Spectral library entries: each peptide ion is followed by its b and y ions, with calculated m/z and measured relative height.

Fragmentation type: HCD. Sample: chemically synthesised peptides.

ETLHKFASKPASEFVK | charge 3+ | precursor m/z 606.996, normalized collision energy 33
147.113 ... 555 (y1)
197.128 ... 29 (y3 2+)
231.098 ... 84 (b2)
246.181 ... 85 (y2)
389.211 ... 610 (y7 2+)
393.250 ... 108 (y3)
481.241 ... 112 (b4)
521.788 ... 120 (b9 2+)
522.292 ... 95 (y4)
605.827 ... 67 (y11 2+)
605.833 ... 67 (b11 2+)
609.324 ... 242 (y5)
609.336 ... 242 (b5)
669.874 ... 110 (y12 2+)
680.361 ... 245 (y6)
738.404 ... 265 (y13 2+)
756.404 ... 87 (b6)
777.414 ... 1000 (y7)
787.404 ... 93 (b14 2+)
794.946 ... 78 (y14 2+)
827.441 ... 101 (b7)
905.509 ... 43 (y8)
914.473 ... 81 (b8)
992.541 ... 53 (y9)
1042.568 ... 67 (b9)
1210.647 ... 57 (y11)
1210.658 ... 57 (b11)

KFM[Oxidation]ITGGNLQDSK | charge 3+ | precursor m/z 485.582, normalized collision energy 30
147.113 ... 671 (y1)
234.145 ... 879 (y2)
319.173 ... 321 (b5 2+)
349.172 ... 642 (y3)
423.206 ... 651 (b3)
477.230 ... 1000 (y4)
536.290 ... 681 (b4)
590.314 ... 806 (y5)
637.338 ... 110 (b5)
694.359 ... 84 (b6)
704.357 ... 104 (y6)
751.381 ... 155 (b7)
818.400 ... 762 (y8)
865.424 ... 696 (b8)

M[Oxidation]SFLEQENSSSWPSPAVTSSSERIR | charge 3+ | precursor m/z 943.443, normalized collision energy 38
175.119 ... 454 (y1)
235.075 ... 928 (b2)
288.203 ... 106 (y2)
382.143 ... 1000 (b3)
444.304 ... 176 (y3)
468.249 ... 94 (y8 2+)
517.783 ... 76 (y9 2+)
553.302 ... 73 (y10 2+)
601.828 ... 435 (y11 2+)
645.344 ... 191 (y12 2+)
693.870 ... 637 (y13 2+)
786.910 ... 116 (y14 2+)
830.426 ... 155 (y15 2+)
873.942 ... 124 (y16 2+)
917.458 ... 188 (y17 2+)
935.490 ... 165 (y8)
974.480 ... 247 (y18 2+)
1039.001 ... 107 (y19 2+)
1103.030 ... 117 (y20 2+)
1167.552 ... 104 (y21 2+)
1202.649 ... 90 (y11)
1386.734 ... 197 (y13)

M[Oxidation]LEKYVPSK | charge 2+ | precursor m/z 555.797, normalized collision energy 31
147.113 ... 209 (y1)
234.145 ... 214 (y2)
261.127 ... 207 (b2)
331.198 ... 1000 (y3)
361.216 ... 8 (y6 2+)
390.169 ... 155 (b3)
425.737 ... 35 (y7 2+)
430.266 ... 94 (y4)
482.279 ... 45 (y8 2+)
518.264 ... 60 (b4)
593.329 ... 137 (y5)
681.328 ... 136 (b5)
721.424 ... 166 (y6)
780.396 ... 382 (b6)
850.467 ... 287 (y7)
877.449 ... 30 (b7)
963.551 ... 63 (y8)
964.481 ... 45 (b8)

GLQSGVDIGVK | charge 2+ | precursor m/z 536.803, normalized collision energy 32
147.113 ... 153 (y1)
171.113 ... 349 (b2)
246.181 ... 49 (y2)
299.171 ... 135 (b3)
303.203 ... 342 (y3)
315.695 ... 8 (y6 2+)
344.205 ... 14 (y7 2+)
386.203 ... 40 (b4)
387.721 ... 14 (y8 2+)
416.287 ... 411 (y4)
451.751 ... 33 (y9 2+)
531.314 ... 382 (y5)
542.293 ... 10 (b6)
630.382 ... 96 (y6)
657.320 ... 12 (b7)
687.404 ... 462 (y7)
774.436 ... 1000 (y8)
902.494 ... 180 (y9)

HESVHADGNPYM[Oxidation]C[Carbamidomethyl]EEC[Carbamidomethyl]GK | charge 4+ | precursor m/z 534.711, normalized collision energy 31
204.134 ... 26 (y2)
267.109 ... 21 (b2)
295.638 ... 45 (b5 2+)
331.156 ... 31 (b6 2+)
364.165 ... 59 (y3)
388.670 ... 44 (b7 2+)
391.644 ... 12 (y6 2+)
417.180 ... 46 (b8 2+)
452.188 ... 17 (b12 3+)
453.209 ... 22 (b4)
474.202 ... 1000 (b9 2+)
493.208 ... 33 (y4)
522.728 ... 133 (b10 2+)
590.268 ... 55 (b5)
595.220 ... 26 (y9 2+)
604.260 ... 33 (b11 2+)
622.250 ... 53 (y5)
782.281 ... 178 (y6)
929.316 ... 130 (y7)
947.397 ... 42 (b9)

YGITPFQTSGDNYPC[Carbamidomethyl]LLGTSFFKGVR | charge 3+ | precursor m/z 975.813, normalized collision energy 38
175.119 ... 451 (y1)
221.092 ... 471 (b2)
274.187 ... 46 (y2)
331.209 ... 300 (y3)
334.176 ... 252 (b3)
377.224 ... 30 (y6 2+)
420.740 ... 44 (y7 2+)
435.224 ... 203 (b4)
459.304 ... 222 (y4)
471.264 ... 28 (y8 2+)
499.775 ... 56 (y9 2+)
556.317 ... 34 (y10 2+)
606.372 ... 200 (y5)
679.345 ... 21 (b6)
741.400 ... 45 (y13 2+)
753.441 ... 187 (y6)
807.404 ... 38 (b7)
840.473 ... 290 (y7)
941.520 ... 199 (y8)
998.542 ... 1000 (y9)
1111.626 ... 535 (y10)
1224.710 ... 206 (y11)
1281.575 ... 36 (b12)
1384.741 ... 135 (y12)
1481.793 ... 484 (y13)
1644.857 ... 28 (y14)
1758.900 ... 21 (y15)

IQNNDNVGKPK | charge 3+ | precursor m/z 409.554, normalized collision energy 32
147.113 ... 103 (y1)
215.145 ... 5 (y4 2+)
242.150 ... 175 (b2)
244.166 ... 1000 (y2)
264.679 ... 10 (y5 2+)
321.700 ... 4 (y6 2+)
356.193 ... 43 (b3)
372.261 ... 36 (y3)
429.282 ... 437 (y4)
436.235 ... 10 (y8 2+)
470.236 ... 57 (b4)
493.257 ... 17 (y9 2+)
528.350 ... 122 (y5)
585.263 ... 66 (b5)
642.393 ... 57 (y6)
699.306 ... 21 (b6)
757.420 ... 43 (y7)
871.463 ... 22 (y8)
985.506 ... 6 (y9)

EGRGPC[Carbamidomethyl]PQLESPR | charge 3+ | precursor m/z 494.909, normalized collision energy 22
175.119 ... 16 (y1)
272.172 ... 33 (y2)
301.169 ... 71 (y5 2+)
329.142 ... 208 (b6 2+)
359.204 ... 202 (y3)
377.669 ... 84 (b7 2+)
413.725 ... 1000 (y7 2+)
441.698 ... 470 (b8 2+)
488.246 ... 816 (y4)
498.240 ... 333 (b9 2+)
562.761 ... 79 (b10 2+)
570.777 ... 9 (y10 2+)
601.330 ... 848 (y5)
657.277 ... 532 (b6)
677.338 ... 16 (y12 2+)
729.389 ... 118 (y6)
826.442 ... 475 (y7)
882.389 ... 94 (b8)

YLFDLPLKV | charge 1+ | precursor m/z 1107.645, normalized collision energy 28
246.181 ... 207 (y2)
277.155 ... 119 (b2)
359.265 ... 27 (y3)
424.223 ... 18 (b3)
456.318 ... 1000 (y4)
539.250 ... 275 (b4)
569.402 ... 276 (y5)
652.334 ... 114 (b5)
684.429 ... 62 (y6)
749.387 ... 111 (b6)
831.497 ... 69 (y7)
862.471 ... 59 (b7)
990.566 ... 54 (b8)